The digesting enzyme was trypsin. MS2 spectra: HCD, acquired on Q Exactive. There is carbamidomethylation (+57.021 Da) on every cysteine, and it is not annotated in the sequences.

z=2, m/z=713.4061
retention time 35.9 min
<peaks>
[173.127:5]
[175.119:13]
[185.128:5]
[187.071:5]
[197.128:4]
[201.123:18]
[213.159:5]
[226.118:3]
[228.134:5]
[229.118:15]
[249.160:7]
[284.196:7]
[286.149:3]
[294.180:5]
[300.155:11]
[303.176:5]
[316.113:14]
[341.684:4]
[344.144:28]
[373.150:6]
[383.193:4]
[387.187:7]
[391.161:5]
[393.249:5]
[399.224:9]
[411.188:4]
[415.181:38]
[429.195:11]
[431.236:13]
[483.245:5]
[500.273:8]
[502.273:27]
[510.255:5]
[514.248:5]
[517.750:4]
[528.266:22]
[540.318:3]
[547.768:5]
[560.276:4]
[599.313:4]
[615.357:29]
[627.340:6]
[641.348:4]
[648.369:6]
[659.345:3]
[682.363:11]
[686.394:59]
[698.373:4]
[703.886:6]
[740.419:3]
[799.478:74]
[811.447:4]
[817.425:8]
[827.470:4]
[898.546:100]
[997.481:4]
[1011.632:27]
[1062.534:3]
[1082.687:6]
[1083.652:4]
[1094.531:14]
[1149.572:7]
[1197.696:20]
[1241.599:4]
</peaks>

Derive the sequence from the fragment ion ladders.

Precursor m/z 713.4061 at 2+ works out to 1424.798 Da neutral mass.

For the y series, read from the C-terminus and start from water plus a proton (19.018):
y1 175.119: +156.101 = R
y2 303.176: +128.057 = Q
y3 431.236: +128.060 = Q
y4 502.273: +71.037 = A
y5 615.357: +113.084 = L/I
y6 686.394: +71.037 = A
y7 799.478: +113.084 = L/I
y8 898.546: +99.068 = V
y9 1011.632: +113.086 = L/I
y(n) 1197.696: +186.064 = a gap consistent with W, or A + D, or E + G
Delta mass, final y ion to intact peptide (MH+): 228.11 = a gap consistent with D + L/I, or E + V, or M + P

b ions, from the N-terminus, starting at a proton (1.007):
b2 229.118: +228.111 = a gap consistent with D + L/I, or E + V, or M + P
b3 344.144: +115.026 = D
b4 415.181: +71.037 = A
b5 528.266: +113.085 = L/I
b6 627.340: +99.074 = V
b7 740.419: +113.079 = L/I

Sequence with mass gaps: (228.111 Da)DALVLALAQQR. Any L could be I.

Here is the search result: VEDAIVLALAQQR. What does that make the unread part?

VE weighs 228.111, for the gap of 228.111.
The peptide's calculated mass is 1424.799 Da.

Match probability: 0.99
Assignments: 175.119: y1, 303.176: y2, 431.236: y3, 502.273: y4, 615.357: y5, 686.394: y6, 799.478: y7, 898.546: y8, 1011.632: y9, 1197.696: y11, 229.118: b2, 344.144: b3, 415.181: b4, 528.266: b5, 627.340: b6, 740.419: b7, 286.149: y2-NH3, 510.255: b5-H2O, 201.123: a2, 387.187: a4, 500.273: a5, 185.128: internal AI, 187.071: internal DA, 213.159: internal IV, 284.196: internal AIV, 300.155: internal DAI, 316.113: internal EDA, 399.224: internal DAIV, 429.195: internal EDAI